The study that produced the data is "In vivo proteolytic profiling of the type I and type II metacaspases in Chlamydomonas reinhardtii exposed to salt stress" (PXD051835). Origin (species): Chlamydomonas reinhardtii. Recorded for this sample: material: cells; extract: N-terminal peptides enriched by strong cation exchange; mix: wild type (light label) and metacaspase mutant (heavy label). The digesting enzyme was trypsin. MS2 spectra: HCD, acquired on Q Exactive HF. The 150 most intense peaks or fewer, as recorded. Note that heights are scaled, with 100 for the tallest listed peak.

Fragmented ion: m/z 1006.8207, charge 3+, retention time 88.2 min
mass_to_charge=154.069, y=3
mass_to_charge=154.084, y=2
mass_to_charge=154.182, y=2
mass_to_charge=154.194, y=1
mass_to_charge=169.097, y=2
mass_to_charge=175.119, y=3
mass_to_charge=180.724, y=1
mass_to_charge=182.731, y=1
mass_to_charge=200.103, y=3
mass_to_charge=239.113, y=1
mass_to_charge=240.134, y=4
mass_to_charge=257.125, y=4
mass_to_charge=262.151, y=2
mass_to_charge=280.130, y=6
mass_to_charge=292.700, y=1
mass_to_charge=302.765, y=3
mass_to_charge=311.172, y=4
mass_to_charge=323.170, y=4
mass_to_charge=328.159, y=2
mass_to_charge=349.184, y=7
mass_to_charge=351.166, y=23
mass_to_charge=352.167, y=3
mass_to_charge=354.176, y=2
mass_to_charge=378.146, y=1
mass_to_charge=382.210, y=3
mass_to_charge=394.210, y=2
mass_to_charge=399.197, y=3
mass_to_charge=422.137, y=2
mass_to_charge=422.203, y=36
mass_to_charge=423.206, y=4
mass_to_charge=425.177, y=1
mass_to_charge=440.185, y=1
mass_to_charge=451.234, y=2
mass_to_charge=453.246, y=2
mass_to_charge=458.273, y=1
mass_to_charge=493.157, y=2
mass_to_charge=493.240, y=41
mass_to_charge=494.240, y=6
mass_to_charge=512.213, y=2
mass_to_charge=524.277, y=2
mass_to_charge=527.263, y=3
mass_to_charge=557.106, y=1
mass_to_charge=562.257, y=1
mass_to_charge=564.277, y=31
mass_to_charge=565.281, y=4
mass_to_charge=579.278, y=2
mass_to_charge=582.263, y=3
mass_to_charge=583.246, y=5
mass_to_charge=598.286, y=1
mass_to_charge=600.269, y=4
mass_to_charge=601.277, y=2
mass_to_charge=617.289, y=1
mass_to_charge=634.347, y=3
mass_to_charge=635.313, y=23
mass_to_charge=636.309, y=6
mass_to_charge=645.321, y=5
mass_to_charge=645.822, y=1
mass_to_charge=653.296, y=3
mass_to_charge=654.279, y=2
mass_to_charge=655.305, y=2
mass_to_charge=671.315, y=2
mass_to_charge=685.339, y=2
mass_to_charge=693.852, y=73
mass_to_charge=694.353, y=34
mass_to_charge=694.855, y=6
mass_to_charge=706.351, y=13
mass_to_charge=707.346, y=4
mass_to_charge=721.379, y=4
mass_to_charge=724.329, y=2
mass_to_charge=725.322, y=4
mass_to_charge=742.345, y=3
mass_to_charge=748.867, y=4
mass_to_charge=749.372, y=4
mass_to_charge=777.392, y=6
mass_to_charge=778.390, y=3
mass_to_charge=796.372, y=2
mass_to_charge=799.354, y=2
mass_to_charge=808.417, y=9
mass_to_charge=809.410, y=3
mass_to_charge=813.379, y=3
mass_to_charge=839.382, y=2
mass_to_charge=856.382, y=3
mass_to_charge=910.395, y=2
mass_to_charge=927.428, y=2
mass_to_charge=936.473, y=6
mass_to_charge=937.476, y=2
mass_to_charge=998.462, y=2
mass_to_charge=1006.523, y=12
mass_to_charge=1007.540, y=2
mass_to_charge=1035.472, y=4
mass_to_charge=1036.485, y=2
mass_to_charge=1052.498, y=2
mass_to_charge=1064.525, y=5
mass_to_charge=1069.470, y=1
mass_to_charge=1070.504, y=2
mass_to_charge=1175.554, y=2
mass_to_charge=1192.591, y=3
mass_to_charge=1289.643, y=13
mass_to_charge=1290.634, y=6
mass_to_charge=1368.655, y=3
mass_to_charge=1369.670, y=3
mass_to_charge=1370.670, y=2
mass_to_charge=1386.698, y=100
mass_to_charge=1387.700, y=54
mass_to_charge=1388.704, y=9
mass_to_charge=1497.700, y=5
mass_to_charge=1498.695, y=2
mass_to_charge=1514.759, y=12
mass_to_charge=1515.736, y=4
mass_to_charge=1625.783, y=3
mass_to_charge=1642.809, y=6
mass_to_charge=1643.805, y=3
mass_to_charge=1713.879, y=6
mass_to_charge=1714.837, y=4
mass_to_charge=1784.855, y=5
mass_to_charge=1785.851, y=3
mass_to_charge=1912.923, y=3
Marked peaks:
y1	175.119
y2	262.151
y9	1064.525
y10	1192.591
y11	1289.643
y11^2	645.321
y12	1386.698
y12^2	693.852
y23^2	1175.554
b2	200.103
y5-NH3	598.286
y6-NH3	685.339
y7-NH3	813.379
y12-H2O	1368.655
b5-NH3	440.185
b9-H2O	809.410
b11-NH3	998.462
PPQ internal	323.170
QPQ internal	354.176
y11^2 isotope	645.822
y12^2 isotope	694.353
y12^2 2nd isotope	694.855
y12-H2O isotope	1369.670
y12-H2O 2nd isotope	1370.670
y12 isotope	1387.700
y12 2nd isotope	1388.704
Rank 1: QAAADVLASMGAASPPPPPPQHPQSQPQSR
Match confidence: about even, 45%